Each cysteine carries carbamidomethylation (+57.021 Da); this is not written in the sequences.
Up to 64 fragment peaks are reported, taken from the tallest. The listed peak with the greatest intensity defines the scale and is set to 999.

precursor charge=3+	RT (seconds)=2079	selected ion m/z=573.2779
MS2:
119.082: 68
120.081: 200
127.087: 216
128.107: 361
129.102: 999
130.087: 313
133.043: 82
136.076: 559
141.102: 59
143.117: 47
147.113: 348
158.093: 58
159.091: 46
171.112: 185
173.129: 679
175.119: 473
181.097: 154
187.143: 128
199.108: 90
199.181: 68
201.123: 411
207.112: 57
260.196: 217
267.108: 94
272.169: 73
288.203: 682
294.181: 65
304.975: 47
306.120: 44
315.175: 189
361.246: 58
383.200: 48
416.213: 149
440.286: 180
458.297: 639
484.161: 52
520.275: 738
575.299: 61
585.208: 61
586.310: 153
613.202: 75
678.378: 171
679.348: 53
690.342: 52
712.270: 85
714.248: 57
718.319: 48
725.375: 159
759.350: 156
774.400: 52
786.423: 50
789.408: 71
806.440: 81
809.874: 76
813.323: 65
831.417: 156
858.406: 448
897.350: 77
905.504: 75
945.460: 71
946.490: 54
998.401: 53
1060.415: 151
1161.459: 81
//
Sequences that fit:
1. VTCGEHEVQGYPTLK (confidence 99%)
Monoisotopic mass: 1716.8141 Da
Precursor error: -1.3 ppm
Share of listed intensity explained: 47%
Cleavages seen: 11 of 14
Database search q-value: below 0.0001
Protein's organism: Dreissena polymorpha
Neutral mass: 1716.812 Da
Fragment matches: 129.102: y1-H2O; 173.129: a2; 458.297: y4; 136.076: Y immonium; 201.123: b2; 147.113: y1; 130.087: y1-NH3; 260.196: y2; 440.286: y4-H2O; 678.378: y6; 759.350: y13++; 586.310: y10++; 133.043: C(cam) immonium; 806.440: y7; 809.874: y14++; 905.504: y8; 789.408: y7-NH3; 813.323: b7; 361.246: y3; 679.348: y12++; 484.161: CGEH internal

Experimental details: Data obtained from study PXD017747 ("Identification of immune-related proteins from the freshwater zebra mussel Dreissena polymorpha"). Sample: Dreissena polymorpha. Enzyme: trypsin. Mass spectrometer used: Q Exactive HF.